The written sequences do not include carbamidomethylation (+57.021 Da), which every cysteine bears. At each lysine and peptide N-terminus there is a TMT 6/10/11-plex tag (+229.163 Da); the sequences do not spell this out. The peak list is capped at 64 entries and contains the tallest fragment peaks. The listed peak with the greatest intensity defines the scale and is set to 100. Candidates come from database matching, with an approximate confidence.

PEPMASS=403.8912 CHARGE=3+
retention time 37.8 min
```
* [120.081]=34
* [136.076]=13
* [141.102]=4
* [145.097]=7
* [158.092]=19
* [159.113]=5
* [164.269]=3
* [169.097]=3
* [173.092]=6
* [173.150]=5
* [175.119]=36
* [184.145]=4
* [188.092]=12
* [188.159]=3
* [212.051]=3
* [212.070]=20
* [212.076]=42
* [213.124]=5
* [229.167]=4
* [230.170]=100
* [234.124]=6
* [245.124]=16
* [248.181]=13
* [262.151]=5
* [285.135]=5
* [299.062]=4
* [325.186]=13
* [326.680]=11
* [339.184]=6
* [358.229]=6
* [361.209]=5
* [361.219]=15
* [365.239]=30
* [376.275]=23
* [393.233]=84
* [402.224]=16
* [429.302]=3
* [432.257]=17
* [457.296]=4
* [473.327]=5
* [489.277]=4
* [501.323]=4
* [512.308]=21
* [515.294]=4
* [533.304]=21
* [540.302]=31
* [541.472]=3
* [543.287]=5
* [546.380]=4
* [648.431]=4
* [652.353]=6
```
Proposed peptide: YFHTAVSR, probability 99%
Backbone bonds with an ion: 7 of 7
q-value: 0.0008
Residues whose order the peaks leave open: none
Fragment annotation: 120.081 (imm F), 136.076 (imm Y), 145.097 (internal TA-CO), 158.092 (y1-NH3), 173.092 (internal TA), 175.119 (y1), 230.170 (intact tag), 245.124 (y2-NH3), 262.151 (y2), 285.135 (internal FH), 326.680 (y6-H2O++), 339.184 (b3++), 361.219 (y3), 365.239 (a1), 393.233 (b1), 432.257 (y4), 512.308 (a2), 515.294 (y5-H2O), 533.304 (y5), 540.302 (b2), 652.353 (y6-H2O)

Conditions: Sample source (organism): Mus musculus. The sample: material: liver. Protein digestion was performed with trypsin. Run on Q Exactive HF.